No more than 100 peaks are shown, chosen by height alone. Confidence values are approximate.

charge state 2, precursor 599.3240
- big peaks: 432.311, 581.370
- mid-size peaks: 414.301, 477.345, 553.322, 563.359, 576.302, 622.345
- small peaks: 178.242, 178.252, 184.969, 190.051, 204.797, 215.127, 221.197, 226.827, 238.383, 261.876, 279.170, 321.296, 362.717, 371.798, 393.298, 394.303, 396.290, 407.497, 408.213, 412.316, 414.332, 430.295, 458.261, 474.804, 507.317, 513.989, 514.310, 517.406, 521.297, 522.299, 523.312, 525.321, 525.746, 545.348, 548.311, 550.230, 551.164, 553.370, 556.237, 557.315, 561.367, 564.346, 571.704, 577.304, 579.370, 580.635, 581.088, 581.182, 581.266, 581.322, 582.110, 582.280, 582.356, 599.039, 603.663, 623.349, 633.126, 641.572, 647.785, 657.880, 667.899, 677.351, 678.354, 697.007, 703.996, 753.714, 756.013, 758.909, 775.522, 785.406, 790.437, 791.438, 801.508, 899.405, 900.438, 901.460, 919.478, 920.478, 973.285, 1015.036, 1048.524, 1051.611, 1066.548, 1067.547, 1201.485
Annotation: 279.170 is y_2, 408.213 is y_3, 521.297 is y_4, 522.299 is y_4 isotope, 548.311 is a_5, 576.302 is b_5, 577.304 is b_5 isotope, 622.345 is y_5, 623.349 is y_5 isotope, 677.351 is b_6, 678.354 is b_6 isotope, 785.406 is y_6, 790.437 is b_7, 791.438 is b_7 isotope, 900.438 is y_7, 901.460 is b_8-H2O, 919.478 is b_8, 920.478 is b_8 isotope, 1066.548 is b_9, 1067.547 is b_9 isotope
Sequence: ALIDYTLEFL
P(correct): 0.99
PTMs: none
Formula: C58H88N10O17
Monoisotopic mass: 1196.6329 Da
Mass error: +0.5 ppm
Matched intensity: 21%
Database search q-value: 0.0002
From protein: Translation initiation factor eIF2B subunit epsilon (EIF2B5, Q13144)
Species: Homo sapiens
Precursor neutral mass: 1196.633 Da
Order taken from the database: A1-I3

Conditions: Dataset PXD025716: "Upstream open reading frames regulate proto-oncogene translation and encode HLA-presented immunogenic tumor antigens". Organism(s): Homo sapiens. Experimental condition: material: CD34-enriched hematopoietic progenitor cells from mobilized blood; clinical group: benign (no hematological malignancy); extract: HLA class I peptides (W6/32 immunoaffinity); method: nano-LC-MS/MS, Orbitrap Fusion Lumos, CID, positive. A protease was not used on the sample before the peptides were measured. The technique used to fragment the peptides was CID.